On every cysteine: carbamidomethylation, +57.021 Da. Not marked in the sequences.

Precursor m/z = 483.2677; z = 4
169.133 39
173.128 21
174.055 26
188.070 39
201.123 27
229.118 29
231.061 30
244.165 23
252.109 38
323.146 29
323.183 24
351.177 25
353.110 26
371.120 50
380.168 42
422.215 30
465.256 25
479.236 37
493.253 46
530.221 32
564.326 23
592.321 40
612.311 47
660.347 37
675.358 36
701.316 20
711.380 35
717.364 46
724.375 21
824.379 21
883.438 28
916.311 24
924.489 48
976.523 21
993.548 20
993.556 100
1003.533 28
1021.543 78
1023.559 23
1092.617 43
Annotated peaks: 323.183 -> b3+, 612.311 -> y7+, 711.380 -> y8+, 724.375 -> b7+, 924.489 -> b9+, 1023.559 -> b10+
Sequence: KGHDASKTVVPVVGGHAGIT (prob. 90%)
Modified residues: none; Calculated mass: 1929.0432 Da; Precursor mass error: -0.8 ppm; Share of listed intensity explained: 14%; Bonds covered: 6 of 19; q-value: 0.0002; Source protein: Malate dehydrogenase, mitochondrial (mdh-2, O02640); Species: Caenorhabditis elegans; Precursor neutral mass: 1929.042 Da; Residues whose order the peaks leave open: K1-H3, D4-K7, T8-V9, P11-V12, G14-T20

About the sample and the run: The biological material was derived from Caenorhabditis elegans. Sample conditions: strain: syp-4::ha(ie29); gfp::cosa-1(meIs8); genotype: HA-tagged SYP-4, GFP-tagged COSA-1; material: meiotic nuclei from germline; time: young adult (48 hours after L1); medium: peptone-enriched nematode growth medium with E. coli OP50; treatment: bait: anti-HA antibody (SYP-4::HA); extract: anti-HA immunoprecipitation, in-gel digestion. Protease for the digest: chymotrypsin.